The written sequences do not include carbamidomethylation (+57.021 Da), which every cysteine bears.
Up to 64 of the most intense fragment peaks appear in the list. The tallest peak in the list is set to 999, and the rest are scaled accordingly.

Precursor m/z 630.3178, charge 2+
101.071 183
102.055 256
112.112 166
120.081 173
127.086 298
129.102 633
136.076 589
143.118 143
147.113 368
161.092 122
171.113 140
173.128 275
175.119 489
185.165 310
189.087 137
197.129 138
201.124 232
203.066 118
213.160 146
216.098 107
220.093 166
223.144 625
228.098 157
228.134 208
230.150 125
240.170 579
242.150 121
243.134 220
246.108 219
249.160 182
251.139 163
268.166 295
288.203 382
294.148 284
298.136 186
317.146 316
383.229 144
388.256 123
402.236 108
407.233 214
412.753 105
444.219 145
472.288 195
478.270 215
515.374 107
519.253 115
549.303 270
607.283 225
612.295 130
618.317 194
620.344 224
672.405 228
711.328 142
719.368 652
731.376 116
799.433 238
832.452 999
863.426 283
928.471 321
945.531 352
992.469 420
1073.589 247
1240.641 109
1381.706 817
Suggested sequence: (+26.02)-QLEDQAAAIM(+15.99)K
Est. probability: 85%
Not ruled out: something unlisted (prob. 15%)
Modified residues: an acetaldehyde adduct on the N-terminus and oxidation on M10; Calculated monoisotopic mass: 1258.6227 Da; Precursor mass error: -1.3 ppm; Intensity explained: 34%; Neutral mass: 1258.621 Da
Ion assignments: Q immonium = 101.071 | E immonium = 102.055 | a1 = 127.086 | y1-18 = 129.102 | y1 = 147.113 | y2-64 = 230.150 | a2 = 240.170 | b2-17 = 251.139 | b2 = 268.166 | y2 = 294.148 | y3 = 407.233 | y4 = 478.270 | y5 = 549.303 | y6 = 620.344 | b6 = 711.328 | y7-17 = 731.376 | y8-64 = 799.433 | y8 = 863.426 | y9-64 = 928.471 | y9 = 992.469

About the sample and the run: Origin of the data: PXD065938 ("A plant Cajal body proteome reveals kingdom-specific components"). Sample species: Nicotiana benthamiana. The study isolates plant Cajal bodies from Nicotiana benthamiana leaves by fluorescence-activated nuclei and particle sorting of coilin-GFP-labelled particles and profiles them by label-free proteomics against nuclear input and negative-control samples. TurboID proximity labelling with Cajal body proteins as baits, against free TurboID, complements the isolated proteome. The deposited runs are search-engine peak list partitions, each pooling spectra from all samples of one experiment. Experimental condition: material: leaf nuclear fractions and isolated Cajal bodies; extract: fluorescence-activated sorted nuclei and particles, crosslink reversed; method: label-free, Orbitrap Exploris 480, top20 HCD; pooled peak list. The enzyme used for digestion was trypsin. Charge deconvolution was applied to those fragments whose charge was readable.